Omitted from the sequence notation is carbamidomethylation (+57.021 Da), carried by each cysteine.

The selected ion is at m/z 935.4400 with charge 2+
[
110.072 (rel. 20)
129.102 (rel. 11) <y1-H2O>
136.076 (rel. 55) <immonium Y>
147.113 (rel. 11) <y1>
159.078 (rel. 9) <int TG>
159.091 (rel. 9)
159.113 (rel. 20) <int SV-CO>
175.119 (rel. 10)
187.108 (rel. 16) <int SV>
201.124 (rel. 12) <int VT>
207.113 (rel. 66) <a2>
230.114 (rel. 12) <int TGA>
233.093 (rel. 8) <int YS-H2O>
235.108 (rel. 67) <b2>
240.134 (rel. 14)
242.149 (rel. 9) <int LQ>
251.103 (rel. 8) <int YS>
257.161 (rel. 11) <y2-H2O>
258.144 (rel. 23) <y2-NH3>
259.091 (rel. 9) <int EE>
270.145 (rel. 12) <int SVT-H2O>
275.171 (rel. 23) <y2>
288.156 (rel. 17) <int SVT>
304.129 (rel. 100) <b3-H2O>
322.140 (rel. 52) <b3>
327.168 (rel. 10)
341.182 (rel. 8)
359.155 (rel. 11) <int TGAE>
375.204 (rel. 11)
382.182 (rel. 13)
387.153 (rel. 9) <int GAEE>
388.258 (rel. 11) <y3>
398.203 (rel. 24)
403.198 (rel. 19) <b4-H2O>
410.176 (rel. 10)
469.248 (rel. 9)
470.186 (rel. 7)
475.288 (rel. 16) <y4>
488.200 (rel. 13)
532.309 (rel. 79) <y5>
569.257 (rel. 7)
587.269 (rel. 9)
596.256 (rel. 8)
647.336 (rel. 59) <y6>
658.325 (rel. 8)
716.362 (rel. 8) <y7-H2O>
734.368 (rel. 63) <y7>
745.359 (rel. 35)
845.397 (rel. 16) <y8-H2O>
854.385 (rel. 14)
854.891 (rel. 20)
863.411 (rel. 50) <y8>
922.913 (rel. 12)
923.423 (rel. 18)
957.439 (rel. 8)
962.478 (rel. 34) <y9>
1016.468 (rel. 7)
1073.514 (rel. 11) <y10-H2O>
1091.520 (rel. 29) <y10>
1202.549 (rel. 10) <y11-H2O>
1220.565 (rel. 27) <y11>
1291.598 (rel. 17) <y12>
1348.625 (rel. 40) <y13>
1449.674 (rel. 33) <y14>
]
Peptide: AYSVTGAEEVESN(+0.98)GSLQK
Reliability: 99%
Runners-up: none in contention
Modifications: deamidation on N13
Calculated monoisotopic mass: 1868.8640 Da
Mass error: +0.8 ppm
Share of listed intensity explained: 78%
Backbone bonds with an ion: 16 of 17
Species: Homo sapiens

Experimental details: The sample is from Homo sapiens. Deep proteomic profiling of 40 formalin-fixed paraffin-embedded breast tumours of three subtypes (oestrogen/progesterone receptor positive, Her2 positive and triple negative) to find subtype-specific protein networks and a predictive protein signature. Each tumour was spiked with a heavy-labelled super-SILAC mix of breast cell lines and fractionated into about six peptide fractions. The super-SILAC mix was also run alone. Fragmentation mode: HCD.